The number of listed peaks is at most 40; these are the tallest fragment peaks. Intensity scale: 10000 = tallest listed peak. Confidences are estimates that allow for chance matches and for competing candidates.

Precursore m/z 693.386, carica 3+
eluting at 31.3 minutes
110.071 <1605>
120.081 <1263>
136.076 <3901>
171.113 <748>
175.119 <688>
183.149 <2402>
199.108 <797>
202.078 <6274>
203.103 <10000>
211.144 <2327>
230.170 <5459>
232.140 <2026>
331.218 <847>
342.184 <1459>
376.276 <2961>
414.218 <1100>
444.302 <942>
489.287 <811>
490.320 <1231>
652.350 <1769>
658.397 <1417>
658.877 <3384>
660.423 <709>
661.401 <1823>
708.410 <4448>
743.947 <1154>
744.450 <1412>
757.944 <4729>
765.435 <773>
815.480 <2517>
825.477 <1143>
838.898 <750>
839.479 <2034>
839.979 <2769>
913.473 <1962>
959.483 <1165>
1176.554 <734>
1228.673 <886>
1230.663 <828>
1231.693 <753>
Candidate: [+229.1629]-TIVDEGDK[+229.1629]VVYPTPS [0.99]
Modified residues: a TMT 6/10/11-plex tag on the N-terminus and a TMT 6/10/11-plex tag on K8 | Molecular formula: C88[13C]8H154N18[15N]2O30 | Explained intensity: 49% | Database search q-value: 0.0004 | Measured neutral mass: 2077.136 Da
Marked peaks:
203.103 → y2
230.170 → intact tag
757.944 → b10^2
708.410 → b9^2
136.076 → immonium Y
658.877 → b8^2
839.979 → b11^2 13C
839.479 → b11^2
658.397 → b4
959.483 → b7
444.302 → b2
331.218 → b1

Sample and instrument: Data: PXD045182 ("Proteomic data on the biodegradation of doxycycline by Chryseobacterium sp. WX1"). The sample comes from Chryseobacterium sp. P567. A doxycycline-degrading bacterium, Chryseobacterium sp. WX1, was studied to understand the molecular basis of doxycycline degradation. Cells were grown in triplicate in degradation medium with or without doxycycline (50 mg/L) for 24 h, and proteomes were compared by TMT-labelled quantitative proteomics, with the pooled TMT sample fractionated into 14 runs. Proteolysis: trypsin. Acquisition details: instrument Orbitrap Exploris 480, fragmentation HCD.